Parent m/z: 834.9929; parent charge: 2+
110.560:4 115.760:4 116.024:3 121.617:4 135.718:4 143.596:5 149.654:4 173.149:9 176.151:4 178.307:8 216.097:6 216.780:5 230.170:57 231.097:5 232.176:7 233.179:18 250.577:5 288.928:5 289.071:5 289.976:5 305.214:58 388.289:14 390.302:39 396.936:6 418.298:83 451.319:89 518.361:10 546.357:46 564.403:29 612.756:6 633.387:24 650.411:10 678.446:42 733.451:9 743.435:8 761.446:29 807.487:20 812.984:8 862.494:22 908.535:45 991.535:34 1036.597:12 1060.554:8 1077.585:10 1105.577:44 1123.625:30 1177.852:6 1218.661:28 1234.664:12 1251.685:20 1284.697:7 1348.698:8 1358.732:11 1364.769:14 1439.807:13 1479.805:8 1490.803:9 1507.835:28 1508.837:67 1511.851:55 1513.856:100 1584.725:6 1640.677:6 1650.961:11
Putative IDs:
1. (+304.21)-LQSQTENLK(+304.21), probability 99%
Modifications: a TMTpro tag on the N-terminus and a TMTpro tag on K9
Theoretical neutral mass: 1667.9703 Da
Mass error: +0.5 ppm
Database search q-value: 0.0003
Residues whose order the peaks leave open: none
Labelled peaks:
110.560 4 ?
115.760 4 ?
116.024 3 ?
121.617 4 ?
135.718 4 ?
143.596 5 ?
149.654 4 ?
173.149 9 ?
176.151 4 ?
178.307 8 ?
216.097 6 internal QS
216.780 5 ?
230.170 57 ?
231.097 5 internal TE
232.176 7 ?
233.179 18 ?
250.577 5 ?
288.928 5 ?
289.071 5 ?
289.976 5 ?
305.214 58 intact tag
388.289 14 ?
390.302 39 a1
396.936 6 ?
418.298 83 b1
451.319 89 y1
518.361 10 a2
546.357 46 b2
564.403 29 y2
612.756 6 ?
633.387 24 b3
650.411 10 ?
678.446 42 y3
733.451 9 a4
743.435 8 b4-H2O
761.446 29 b4
807.487 20 y4
812.984 8 ?
862.494 22 b5
908.535 45 y5
991.535 34 b6
1036.597 12 y6
1060.554 8 ?
1077.585 10 a7
1105.577 44 b7
1123.625 30 y7
1177.852 6 ?
1218.661 28 b8
1234.664 12 y8-NH3
1251.685 20 y8
1284.697 7 ?
1348.698 8 ?
1358.732 11 ?
1364.769 14 ?
1439.807 13 ?
1479.805 8 ?
1490.803 9 ?
1507.835 28 ?
1508.837 67 ?
1511.851 55 ?
1513.856 100 ?
1584.725 6 ?
1640.677 6 ?
1650.961 11 ?

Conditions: The biological material was derived from Mus musculus. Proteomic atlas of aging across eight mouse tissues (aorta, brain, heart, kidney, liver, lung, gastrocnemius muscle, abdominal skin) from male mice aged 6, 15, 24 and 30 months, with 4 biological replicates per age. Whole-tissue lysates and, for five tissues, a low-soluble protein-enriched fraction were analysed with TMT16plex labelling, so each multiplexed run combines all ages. Sample details: strain: C57BL/6J; genotype: wild type; mixed in run: ages 6, 15, 24 and 30 months. The digestion used trypsin. Recorded on Orbitrap Fusion Lumos.